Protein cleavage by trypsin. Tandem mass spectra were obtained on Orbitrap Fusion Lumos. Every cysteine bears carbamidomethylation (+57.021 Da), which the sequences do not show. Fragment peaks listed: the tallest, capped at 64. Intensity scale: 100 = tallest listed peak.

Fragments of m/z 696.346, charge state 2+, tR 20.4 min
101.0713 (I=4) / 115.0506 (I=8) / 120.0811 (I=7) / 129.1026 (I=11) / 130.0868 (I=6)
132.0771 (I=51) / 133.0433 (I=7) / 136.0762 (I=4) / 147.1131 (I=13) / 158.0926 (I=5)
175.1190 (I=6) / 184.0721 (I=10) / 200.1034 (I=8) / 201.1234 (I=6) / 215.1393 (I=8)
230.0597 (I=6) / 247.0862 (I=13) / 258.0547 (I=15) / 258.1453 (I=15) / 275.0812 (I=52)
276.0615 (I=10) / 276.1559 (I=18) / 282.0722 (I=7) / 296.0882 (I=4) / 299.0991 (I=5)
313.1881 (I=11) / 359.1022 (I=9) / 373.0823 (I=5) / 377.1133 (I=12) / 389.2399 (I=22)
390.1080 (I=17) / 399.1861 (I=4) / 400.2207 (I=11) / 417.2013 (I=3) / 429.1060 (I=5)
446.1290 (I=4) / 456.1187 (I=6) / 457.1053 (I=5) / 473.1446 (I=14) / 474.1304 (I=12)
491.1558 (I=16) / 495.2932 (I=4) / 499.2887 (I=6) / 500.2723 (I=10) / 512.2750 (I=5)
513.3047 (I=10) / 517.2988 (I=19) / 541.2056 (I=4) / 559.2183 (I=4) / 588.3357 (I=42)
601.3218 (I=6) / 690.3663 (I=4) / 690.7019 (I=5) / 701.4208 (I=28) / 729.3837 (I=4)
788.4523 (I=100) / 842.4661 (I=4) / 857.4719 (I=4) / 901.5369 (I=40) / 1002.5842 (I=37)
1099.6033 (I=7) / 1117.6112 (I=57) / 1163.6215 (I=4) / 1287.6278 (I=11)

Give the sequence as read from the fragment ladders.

The precursor is at m/z 696.346, its charge is 2+, and its neutral mass is 1390.677 Da.

y series from the C-terminal end, starting value H2O + H+ (19.018):
y1 147.1131: +128.0953 = K
y2 276.1559: +129.0428 = E
y3 389.2399: +113.0840 = L/I
y4 517.2988: +128.0589 = Q
y5 588.3357: +71.0369 = A
y6 701.4208: +113.0851 = L/I
y7 788.4523: +87.0315 = S
y8 901.5369: +113.0846 = L/I
y9 1002.5842: +101.0473 = T
y10 1117.6112: +115.0270 = D
The whole peptide (MH+) lies 274.07 above the last y ion, matching a mass that would fit C(+57.02) + N

The b ions, taken from the N-terminus, build up from a proton (1.007):
b2 275.0812: +274.0739 = a mass that would fit C(+57.02) + N
b3 390.1080: +115.0268 = D
b4 491.1558: +101.0478 = T

Result: [274.0739]DTLSLAQLEK, incomplete where a mass is shown. I and L are not distinguished.

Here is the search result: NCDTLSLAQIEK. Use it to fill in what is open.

274.0739: NC(cam), 274.074 by calculation
Calculated mass 1390.676 Da; observed 1390.677 Da.

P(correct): 0.99
Marked peaks: 101.0713 [Q immonium]; 129.1026 [y1-18]; 130.0868 [y1-17]; 133.0433 [C(cam) immonium]; 147.1131 [y1]; 200.1034 [internal AQ]; 201.1234 [internal LS]; 215.1393 [internal TL]; 247.0862 [a2]; 258.0547 [b2-17]; 258.1453 [y2-18]; 275.0812 [b2]; 276.1559 [y2]; 313.1881 [internal LAQ]; 359.1022 [internal CDT-18]; 373.0823 [b3-17]; 377.1133 [internal CDT]; 389.2399 [y3]; 390.1080 [b3]; 400.2207 [internal SLAQ]; 417.2013 [internal DTLS]; 473.1446 [b4-18]; 474.1304 [b4-17]; 491.1558 [b4]; 499.2887 [y4-18]; 500.2723 [y4-17]; 517.2988 [y4]; 588.3357 [y5]; 701.4208 [y6]; 788.4523 [y7]; 901.5369 [y8]; 1002.5842 [y9]; 1099.6033 [y10-18]; 1117.6112 [y10]